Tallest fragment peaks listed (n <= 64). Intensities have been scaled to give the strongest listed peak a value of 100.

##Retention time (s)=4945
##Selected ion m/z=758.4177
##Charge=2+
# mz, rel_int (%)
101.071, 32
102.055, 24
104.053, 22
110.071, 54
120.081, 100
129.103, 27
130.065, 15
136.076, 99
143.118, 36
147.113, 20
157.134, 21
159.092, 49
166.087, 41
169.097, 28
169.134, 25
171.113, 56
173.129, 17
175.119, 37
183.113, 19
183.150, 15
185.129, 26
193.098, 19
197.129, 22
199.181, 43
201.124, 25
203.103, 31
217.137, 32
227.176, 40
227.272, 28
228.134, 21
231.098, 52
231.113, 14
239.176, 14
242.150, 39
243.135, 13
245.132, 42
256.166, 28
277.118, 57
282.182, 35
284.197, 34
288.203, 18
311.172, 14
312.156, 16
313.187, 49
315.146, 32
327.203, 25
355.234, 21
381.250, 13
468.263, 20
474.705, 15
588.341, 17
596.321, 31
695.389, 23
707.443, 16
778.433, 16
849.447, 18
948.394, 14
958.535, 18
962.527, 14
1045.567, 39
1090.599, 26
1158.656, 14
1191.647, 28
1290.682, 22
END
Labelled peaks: imm Q = 101.071, imm E = 102.055, imm F = 120.081, a2 = 143.118, imm W = 159.092, y1 = 166.087, b2 = 171.113, int. AIA = 256.166, y2-18 = 277.118, int. PAL = 282.182, b3 = 284.197, int. AAPA = 311.172, int. AIAA = 327.203, b4 = 355.234, int. PALW = 468.263, int. PALWQ = 596.321, int. PALWQV = 695.389, b8 = 707.443
Leading candidate: VAIAAPALWQVTEF [0.70]
Measured neutral mass: 1514.821 Da

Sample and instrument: Enzyme used for proteolysis: trypsin. Acquired with HCD fragmentation.